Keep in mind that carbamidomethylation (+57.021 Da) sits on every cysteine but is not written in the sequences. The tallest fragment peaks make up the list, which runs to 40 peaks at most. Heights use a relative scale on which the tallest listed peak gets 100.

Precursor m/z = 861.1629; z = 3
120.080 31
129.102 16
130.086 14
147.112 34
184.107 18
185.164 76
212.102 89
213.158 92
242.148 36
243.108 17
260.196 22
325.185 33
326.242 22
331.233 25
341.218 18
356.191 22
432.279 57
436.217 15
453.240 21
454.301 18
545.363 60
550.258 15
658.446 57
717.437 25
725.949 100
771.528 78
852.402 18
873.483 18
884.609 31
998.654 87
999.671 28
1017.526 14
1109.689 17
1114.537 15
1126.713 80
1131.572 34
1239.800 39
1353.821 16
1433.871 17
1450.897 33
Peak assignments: 147.112 is y1 +K | 260.196 is y2 +I | 331.233 is y3 +A | 432.279 is y4 +T | 545.363 is y5 +L | 658.446 is y6 +I | 771.528 is y7 +L | 884.609 is y8 +L | 998.654 is y9 +N | 1126.713 is y10 +Q | 1239.800 is y11 +L | 1450.897 is y13 +PN | 725.949 is y13²⁺ | 213.158 is b2 +IV | 326.242 is b3 +L | 454.301 is b4 +Q | 873.483 is b8 | 1017.526 is b10 +SG | 1131.572 is b11 +N | 129.102 is y1-H2O | 130.086 is y1-NH3 | 1109.689 is y10-NH3 | 1433.871 is y13-NH3 | 717.437 is y13-NH3²⁺ | 1114.537 is b11-NH3 | 185.164 is a2 | 184.107 is int(NP-CO) | 212.102 is int(NP) | 242.148 is int(LQ) | 243.108 is int(QN) | 325.185 is int(PNL) | 341.218 is int(VLQ) | 356.191 is int(LQN) | 453.240 is int(PNLQ) | 120.080 is imm. F
Potential peptides:
1) IVLQNSAFSGNPNLQNLLILTAIK (confidence 0.99)
Chemical formula: C117H197N31O34 | Theoretical neutral mass: 2580.4639 Da | Precursor error: +1.1 ppm | Bonds covered: 17 of 23 | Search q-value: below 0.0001

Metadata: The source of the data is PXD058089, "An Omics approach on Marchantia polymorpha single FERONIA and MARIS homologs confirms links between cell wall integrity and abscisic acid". Source species: Marchantia polymorpha. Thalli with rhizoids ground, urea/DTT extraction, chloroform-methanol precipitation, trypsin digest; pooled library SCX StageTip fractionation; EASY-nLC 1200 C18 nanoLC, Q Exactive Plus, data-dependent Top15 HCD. Sample details: run type: fraction series; material: thallus with rhizoids; pooled conditions: Tak-1, Tak-2, Mpfer-1, Mpmri-1; extract: strong cation exchange fractionation; fraction: SCX fraction 8. enzyme=trypsin. Note that the data were acquired on Q Exactive Plus with HCD fragmentation.